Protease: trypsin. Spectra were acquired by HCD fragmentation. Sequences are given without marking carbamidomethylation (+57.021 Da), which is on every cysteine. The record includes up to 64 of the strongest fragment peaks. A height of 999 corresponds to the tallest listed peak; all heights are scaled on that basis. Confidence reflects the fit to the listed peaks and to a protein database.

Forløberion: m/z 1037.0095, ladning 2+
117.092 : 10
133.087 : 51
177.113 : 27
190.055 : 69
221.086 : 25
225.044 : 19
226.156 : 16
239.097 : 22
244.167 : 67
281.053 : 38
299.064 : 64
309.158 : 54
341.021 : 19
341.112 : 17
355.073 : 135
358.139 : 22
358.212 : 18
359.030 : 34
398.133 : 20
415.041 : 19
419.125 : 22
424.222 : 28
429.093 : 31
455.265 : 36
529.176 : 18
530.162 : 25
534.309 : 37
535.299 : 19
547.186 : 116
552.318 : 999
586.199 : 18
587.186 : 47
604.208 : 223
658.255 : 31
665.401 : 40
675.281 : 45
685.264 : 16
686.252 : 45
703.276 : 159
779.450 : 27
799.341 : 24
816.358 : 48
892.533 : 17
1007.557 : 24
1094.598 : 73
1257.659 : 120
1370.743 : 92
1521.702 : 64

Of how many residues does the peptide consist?
Length: 18 residues.

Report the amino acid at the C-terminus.
Lysine, symbol K.

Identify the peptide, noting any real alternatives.
1. (+42.01)-M(+15.99)DNQGVIYSDLNLPPNPK, 99%

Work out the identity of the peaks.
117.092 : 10 none
133.087 : 51 none
177.113 : 27 none
190.055 : 69 b1
221.086 : 25 none
225.044 : 19 none
226.156 : 16 y2-18
239.097 : 22 none
244.167 : 67 y2
281.053 : 38 none
299.064 : 64 none
309.158 : 54 int PPN
341.021 : 19 none
341.112 : 17 none
355.073 : 135 none
358.139 : 22 int DNQ
358.212 : 18 y3
359.030 : 34 none
398.133 : 20 none
415.041 : 19 none
419.125 : 22 b3
424.222 : 28 none
429.093 : 31 none
455.265 : 36 y4
529.176 : 18 b4-18
530.162 : 25 b4-17
534.309 : 37 none
535.299 : 19 none
547.186 : 116 b4
552.318 : 999 y5
586.199 : 18 b5-18
587.186 : 47 b5-17
604.208 : 223 b5
658.255 : 31 none
665.401 : 40 y6
675.281 : 45 a6
685.264 : 16 b6-18
686.252 : 45 b6-17
703.276 : 159 b6
779.450 : 27 y7
799.341 : 24 b7-17
816.358 : 48 b7
892.533 : 17 y8
1007.557 : 24 y9
1094.598 : 73 y10
1257.659 : 120 y11
1370.743 : 92 y12
1521.702 : 64 b13

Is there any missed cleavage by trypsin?
No site was missed.

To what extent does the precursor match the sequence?
Calc. m/z 1037.0015, error +7.7 ppm.

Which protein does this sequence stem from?
NKG2-A/NKG2-B type II integral membrane protein (KLRC1, P26715), residues 1 to 18.

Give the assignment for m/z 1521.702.
You are looking at b13 at m/z 1521.702, which corresponds to the first 13 residues (MDNQGVIYSDLNL), charge 1+.